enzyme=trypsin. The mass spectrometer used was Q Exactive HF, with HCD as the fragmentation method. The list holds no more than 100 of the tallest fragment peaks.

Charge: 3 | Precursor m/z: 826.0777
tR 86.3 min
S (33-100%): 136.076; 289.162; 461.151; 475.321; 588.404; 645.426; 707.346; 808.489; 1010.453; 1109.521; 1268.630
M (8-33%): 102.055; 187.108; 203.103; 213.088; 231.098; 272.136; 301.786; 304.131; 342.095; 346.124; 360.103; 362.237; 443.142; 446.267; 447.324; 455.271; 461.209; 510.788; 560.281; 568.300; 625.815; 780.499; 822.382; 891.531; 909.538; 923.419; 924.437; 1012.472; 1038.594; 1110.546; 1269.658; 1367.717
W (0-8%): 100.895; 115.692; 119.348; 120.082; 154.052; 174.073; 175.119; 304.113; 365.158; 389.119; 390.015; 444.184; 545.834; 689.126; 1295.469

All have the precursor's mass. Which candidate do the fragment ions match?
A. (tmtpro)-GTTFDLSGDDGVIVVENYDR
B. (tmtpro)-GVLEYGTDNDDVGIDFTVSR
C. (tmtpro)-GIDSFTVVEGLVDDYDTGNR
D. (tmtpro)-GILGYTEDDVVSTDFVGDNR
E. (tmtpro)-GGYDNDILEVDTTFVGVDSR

Choice D, (tmtpro)-GILGYTEDDVVSTDFVGDNR.

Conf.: very strong, 99%
Fragment ions:
ion	m/z
E immonium	102.055
F immonium	120.082
Y immonium	136.076
y1	175.119
int(VS)	187.108
int(TE-CO)	203.103
int(TE-H2O)	213.088
int(TE)	231.098
y2-NH3	272.136
y2	289.162
int(STD)	304.113
int(EDD-H2O)	342.095
int(TED)	346.124
int(EDD)	360.103
b1	362.237
y4-NH3	444.184
a2	447.324
int(TEDD)	461.151
y4	461.209
b2	475.321
y5	560.281
b3	588.404
b4	645.426
y6	707.346
a5	780.499
b5	808.489
y7	822.382
b6-H2O	891.531
b6	909.538
y8	923.419
y9	1010.453
y10	1109.521
b9	1268.630
b10	1367.717